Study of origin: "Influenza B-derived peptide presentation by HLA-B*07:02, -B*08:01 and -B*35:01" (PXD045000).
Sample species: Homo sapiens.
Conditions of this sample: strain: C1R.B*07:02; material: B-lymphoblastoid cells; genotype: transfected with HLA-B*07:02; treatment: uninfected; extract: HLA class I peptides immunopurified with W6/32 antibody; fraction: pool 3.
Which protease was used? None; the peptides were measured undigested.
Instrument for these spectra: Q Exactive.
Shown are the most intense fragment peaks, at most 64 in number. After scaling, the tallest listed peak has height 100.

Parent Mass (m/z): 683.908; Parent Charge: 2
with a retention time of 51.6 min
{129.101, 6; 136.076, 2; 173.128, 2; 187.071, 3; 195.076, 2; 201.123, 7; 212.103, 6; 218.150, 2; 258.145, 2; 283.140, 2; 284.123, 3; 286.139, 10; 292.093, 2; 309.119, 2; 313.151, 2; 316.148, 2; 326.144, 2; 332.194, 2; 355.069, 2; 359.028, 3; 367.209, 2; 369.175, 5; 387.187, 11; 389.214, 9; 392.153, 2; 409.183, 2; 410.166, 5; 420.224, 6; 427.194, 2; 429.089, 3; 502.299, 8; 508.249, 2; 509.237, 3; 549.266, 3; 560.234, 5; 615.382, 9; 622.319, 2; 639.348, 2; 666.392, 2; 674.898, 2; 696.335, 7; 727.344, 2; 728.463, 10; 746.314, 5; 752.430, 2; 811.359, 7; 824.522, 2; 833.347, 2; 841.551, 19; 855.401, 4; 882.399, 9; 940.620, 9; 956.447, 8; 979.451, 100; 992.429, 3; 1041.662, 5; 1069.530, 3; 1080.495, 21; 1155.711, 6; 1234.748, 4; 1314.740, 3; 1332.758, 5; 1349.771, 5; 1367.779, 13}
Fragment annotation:
195.076	b2-NH3
201.123	y2-NH3
212.103	b2
218.150	y2
309.119	b3-NH3
313.151	int. PNT
326.144	b3
332.194	y3
389.214	y4
409.183	b4-H2O
410.166	b4-NH3
427.194	b4
502.299	y5
508.249	b5-H2O
509.237	b5-NH3
615.382	y6
622.319	b6-NH3
639.348	b6
674.898	prec-H2O^2+
728.463	y7
752.430	b7
824.522	y8-NH3
841.551	y8
940.620	y9
1041.662	y10
1155.711	y11
1234.748	y12-H2O
Call: NPNTVIILIGNKA
Confidence: 0.99
Chemical formula: C61H107N17O18
Bonds covered: 10 of 12
Observed mass: 1365.801 Da
Residues whose order the peaks leave open: N1-P2, K12-A13